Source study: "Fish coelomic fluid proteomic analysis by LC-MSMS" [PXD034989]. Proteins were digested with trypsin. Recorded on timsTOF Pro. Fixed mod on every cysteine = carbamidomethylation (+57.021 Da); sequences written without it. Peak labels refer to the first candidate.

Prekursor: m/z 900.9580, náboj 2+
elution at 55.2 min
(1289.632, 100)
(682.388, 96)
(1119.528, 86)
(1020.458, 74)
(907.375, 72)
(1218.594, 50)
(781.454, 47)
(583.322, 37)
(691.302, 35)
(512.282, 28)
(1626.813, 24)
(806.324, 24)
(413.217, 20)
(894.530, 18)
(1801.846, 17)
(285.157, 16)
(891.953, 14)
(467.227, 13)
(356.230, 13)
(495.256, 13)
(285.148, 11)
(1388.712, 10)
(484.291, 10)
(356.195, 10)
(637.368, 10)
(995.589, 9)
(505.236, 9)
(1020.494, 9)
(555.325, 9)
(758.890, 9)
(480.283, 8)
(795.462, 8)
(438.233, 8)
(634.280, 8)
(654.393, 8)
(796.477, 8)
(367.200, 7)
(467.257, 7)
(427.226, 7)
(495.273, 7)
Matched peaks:
285.157: b3
356.195: int(VQQ)
413.217: b4
484.291: a5
495.256: b5-NH3
505.236: y4
512.282: b5
555.325: a6
583.322: b6
634.280: y5
654.393: a7
682.388: b7
691.302: y6
758.890: y14²⁺
781.454: b8
806.324: y7
891.953: parent-H2O²⁺
894.530: b9
907.375: y8
995.589: b10
1020.458: y9
1119.528: y10
1218.594: y11
1289.632: y12
1388.712: y13
1626.813: b16
Leading candidate: GVQQVAVVITDGESQDR (99%)
Modifications: none
Theoretical neutral mass: 1799.9014 Da
Precursor mass error: +0.1 ppm
Explained intensity: 86%
Bonds covered: 12 of 16
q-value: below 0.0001
Order taken from the database: G1-Q3, S14-D16